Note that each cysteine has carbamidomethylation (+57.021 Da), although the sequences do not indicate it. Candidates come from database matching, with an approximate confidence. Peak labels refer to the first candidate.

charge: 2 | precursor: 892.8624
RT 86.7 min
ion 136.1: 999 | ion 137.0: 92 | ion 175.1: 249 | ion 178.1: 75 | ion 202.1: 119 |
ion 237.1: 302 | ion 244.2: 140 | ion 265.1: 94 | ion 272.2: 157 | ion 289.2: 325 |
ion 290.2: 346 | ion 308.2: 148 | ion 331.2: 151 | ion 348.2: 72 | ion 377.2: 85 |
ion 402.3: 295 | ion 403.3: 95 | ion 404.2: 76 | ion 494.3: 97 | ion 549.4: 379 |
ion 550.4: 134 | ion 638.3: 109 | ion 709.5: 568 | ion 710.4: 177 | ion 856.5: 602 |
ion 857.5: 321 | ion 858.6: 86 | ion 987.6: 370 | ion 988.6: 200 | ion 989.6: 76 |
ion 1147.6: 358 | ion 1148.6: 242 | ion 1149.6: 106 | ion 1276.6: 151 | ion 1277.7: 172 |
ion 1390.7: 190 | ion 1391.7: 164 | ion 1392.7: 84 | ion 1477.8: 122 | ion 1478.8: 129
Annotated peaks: 175.1 is y1 | 289.2 is y2 | 402.3 is y3 | 549.4 is y4 | 709.5 is y5 | 856.5 is y6 | 987.6 is y7 | 494.3 is y7++ | 1147.6 is y8 | 1276.6 is y9 | 1390.7 is y10 | 1477.8 is y11 | 308.2 is b2 | 638.3 is b5 | 272.2 is y2-NH3 | 290.2 is b2-H2O | 377.2 is b3-H2O | 136.1 is imm(Y) | 403.3 is y3 isotope | 550.4 is y4 isotope | 710.4 is y5 isotope | 857.5 is y6 isotope | 988.6 is y7 isotope | 1148.6 is y8 isotope | 1391.7 is y10 isotope
Best hit: [Carbamyl]-TYSNECMFCFLNR
Probability correct: 0.85
Lower-ranked matches: something else (confidence 0.15)
Modified residues: carbamylation on the N-terminus
Matched intensity: 79%
Cleavages seen: 11 of 12
Observed mass: 1783.710 Da

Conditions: Proteins were cut into peptides with trypsin. Peptide fragmentation: HCD. Fragment masses are of low resolution, good to about 0.5 m/z.